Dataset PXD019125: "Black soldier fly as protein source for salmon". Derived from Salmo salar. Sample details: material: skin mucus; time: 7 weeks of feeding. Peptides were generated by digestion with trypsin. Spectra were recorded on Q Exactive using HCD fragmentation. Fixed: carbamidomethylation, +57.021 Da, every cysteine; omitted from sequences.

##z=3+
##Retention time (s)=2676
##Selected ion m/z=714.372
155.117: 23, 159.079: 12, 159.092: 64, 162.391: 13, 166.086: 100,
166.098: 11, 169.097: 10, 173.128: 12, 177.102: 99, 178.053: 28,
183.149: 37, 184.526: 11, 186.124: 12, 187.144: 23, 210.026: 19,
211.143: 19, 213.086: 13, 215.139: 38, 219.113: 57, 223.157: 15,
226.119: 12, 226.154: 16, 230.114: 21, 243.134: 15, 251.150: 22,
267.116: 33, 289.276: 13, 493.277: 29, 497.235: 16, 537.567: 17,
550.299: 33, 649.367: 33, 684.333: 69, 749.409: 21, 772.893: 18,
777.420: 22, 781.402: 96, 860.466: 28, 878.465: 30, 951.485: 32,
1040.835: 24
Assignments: y1 +F 166.086 | b2 +LE 243.134 | b4 +LH 493.277 | b5 +G 550.299 | b6 +V 649.367 | b7 +Q 777.420 | b8 +T 878.465 | b14(2+) 781.402 | b8-H2O 860.466 | b14-NH3(2+) 772.893 | a2 215.139 | internal PKTQND 684.333
Match: LELHGVQTPKTQNDPIGFF [very likely, 90%]
Chemical formula: C98H149N25O29 | Calculated mass: 2140.0953 Da | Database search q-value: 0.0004 | Protein match: Cystatin-B (CYTB, B5X912) | Position in protein: 81-99 | Protein's organism: Salmo salar | Observed mass: 2140.094 Da | Order not fixed by the main ion series: L1-E2, L3-H4, P9-D14, P15-F18